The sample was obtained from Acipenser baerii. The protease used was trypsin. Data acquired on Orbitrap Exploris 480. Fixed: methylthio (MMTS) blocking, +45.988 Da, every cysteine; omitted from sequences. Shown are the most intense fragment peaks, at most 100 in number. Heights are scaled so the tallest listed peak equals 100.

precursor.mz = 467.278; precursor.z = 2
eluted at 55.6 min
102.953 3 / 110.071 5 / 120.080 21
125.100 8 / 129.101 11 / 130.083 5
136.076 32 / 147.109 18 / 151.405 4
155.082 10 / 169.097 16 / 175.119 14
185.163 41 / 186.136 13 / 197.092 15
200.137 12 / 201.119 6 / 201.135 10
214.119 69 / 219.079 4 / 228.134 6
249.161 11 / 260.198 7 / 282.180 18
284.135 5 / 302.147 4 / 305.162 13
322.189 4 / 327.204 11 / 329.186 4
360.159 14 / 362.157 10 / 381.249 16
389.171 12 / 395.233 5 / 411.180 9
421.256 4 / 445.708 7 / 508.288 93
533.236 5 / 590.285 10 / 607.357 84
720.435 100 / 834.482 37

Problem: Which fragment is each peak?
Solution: 175.119: y1, 322.189: y2, 421.256: y3, 508.288: y4, 607.357: y5, 720.435: y6, 834.482: y7, 214.119: b2, 327.204: b3, 305.162: y2-NH3, 197.092: b2-NH3, 228.134: internal-NL, 120.080: imm. F

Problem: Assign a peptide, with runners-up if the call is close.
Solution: {"VNLVSVFR": "99%"}